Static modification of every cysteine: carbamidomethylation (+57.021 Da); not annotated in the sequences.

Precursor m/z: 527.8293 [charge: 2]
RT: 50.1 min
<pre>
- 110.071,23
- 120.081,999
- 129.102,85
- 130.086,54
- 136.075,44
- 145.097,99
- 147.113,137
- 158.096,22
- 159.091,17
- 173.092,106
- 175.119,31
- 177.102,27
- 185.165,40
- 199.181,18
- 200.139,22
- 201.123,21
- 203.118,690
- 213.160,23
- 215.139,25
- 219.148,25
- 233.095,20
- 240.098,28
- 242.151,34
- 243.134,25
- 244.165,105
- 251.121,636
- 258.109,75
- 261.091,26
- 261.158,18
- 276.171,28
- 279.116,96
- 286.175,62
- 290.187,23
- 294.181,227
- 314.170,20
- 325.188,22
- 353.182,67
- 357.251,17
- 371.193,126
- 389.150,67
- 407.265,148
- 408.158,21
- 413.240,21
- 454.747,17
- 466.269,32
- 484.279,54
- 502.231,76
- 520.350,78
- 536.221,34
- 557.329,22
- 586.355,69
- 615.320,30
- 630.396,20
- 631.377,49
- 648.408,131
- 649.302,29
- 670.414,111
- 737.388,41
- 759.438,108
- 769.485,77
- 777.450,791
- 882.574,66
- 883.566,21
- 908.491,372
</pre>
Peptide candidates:
1. TALVLEALPK (confidence 90%)
Modified residues: none | Calculated mass: 1053.6434 Da | Explained intensity: 14% | Bond coverage: 7 of 9 | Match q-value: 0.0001 | Neutral mass: 1053.644 Da | Order not shown by the fragments: T1-A2, E6-A7
Marked peaks: y1 +K at 147.113 | y2 +P at 244.165 | y3 +L at 357.251 | y5 +EA at 557.329 | y6 +L at 670.414 | y7 +V at 769.485 | y8 +L at 882.574 | b2 +TA at 173.092 | b3 +L at 286.175 | y1-H2O at 129.102 | y1-NH3 at 130.086 | a2 at 145.097

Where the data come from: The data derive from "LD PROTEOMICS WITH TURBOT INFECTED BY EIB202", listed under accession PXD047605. The specimen is from Scophthalmus maximus. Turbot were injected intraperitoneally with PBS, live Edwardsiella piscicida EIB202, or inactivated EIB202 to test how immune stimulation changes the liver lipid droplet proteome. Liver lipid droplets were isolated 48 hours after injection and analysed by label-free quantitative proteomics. Liver homogenised in sucrose buffer, lipid droplets purified by ultracentrifugation and washing, proteins extracted; 4D label-free LC-MS/MS on Q Exactive HF. Conditions of this sample: material: liver lipid droplets; time: 48 hours post-injection; treatment: PBS injection (control). Digestion of the proteins employed trypsin. Which instrument and fragmentation? Q Exactive HF and HCD.